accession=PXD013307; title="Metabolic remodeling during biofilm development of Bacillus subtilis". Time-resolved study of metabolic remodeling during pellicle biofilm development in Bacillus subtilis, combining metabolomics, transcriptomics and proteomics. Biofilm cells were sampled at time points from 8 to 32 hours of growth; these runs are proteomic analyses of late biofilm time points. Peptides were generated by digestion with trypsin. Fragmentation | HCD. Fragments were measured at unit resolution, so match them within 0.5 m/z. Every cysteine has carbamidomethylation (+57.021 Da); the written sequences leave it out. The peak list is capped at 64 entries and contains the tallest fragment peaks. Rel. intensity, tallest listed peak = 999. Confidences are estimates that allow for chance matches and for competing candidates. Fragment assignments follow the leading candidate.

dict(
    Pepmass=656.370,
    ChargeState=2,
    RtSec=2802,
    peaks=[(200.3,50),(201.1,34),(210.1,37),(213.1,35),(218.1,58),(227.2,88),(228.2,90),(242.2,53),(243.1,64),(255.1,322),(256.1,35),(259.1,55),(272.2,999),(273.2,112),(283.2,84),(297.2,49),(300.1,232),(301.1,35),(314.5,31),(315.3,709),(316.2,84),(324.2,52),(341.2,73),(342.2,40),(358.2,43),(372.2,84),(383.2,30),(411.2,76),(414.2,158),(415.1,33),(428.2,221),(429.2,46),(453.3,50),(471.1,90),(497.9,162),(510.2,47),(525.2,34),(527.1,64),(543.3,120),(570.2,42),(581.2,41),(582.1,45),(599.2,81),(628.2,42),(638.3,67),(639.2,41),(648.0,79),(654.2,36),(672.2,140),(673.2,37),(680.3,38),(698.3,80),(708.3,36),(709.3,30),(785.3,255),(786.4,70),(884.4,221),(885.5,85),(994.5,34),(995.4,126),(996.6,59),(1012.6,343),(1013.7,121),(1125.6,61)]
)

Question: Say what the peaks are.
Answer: y2 (218.1); y3 (315.3); y4 (414.2); y5 (543.3); y6 (672.2); y7 (785.3); y8 (884.4); y9 (1012.6); y10 (1125.6); b2 (300.1); b3 (428.2); b4 (527.1); y2-NH3 (201.1); y3-H2O (297.2); y5-H2O (525.2); y9-H2O (994.5); y9-NH3 (995.4); y9-H2O²⁺ (497.9); b3-NH3 (411.2); b4-NH3 (510.2); a2 or y5²⁺ (272.2); y4 13C (415.1); b3 13C (429.2); y6 13C (673.2); y7 13C (786.4); y8 13C (885.5); y9-NH3 13C (996.6); y9 13C (1013.7)

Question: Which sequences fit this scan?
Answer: WIQVLEEVPAK
Match probability: 0.99

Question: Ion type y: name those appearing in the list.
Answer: y2, y3, y4, y5, y6, y7, y8, y9 and y10.

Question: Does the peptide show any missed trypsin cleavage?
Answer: The peptide contains none.

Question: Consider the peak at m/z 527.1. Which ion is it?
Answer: You are looking at b4 at m/z 527.1, which corresponds to the first 4 residues (WIQV), charge 1+.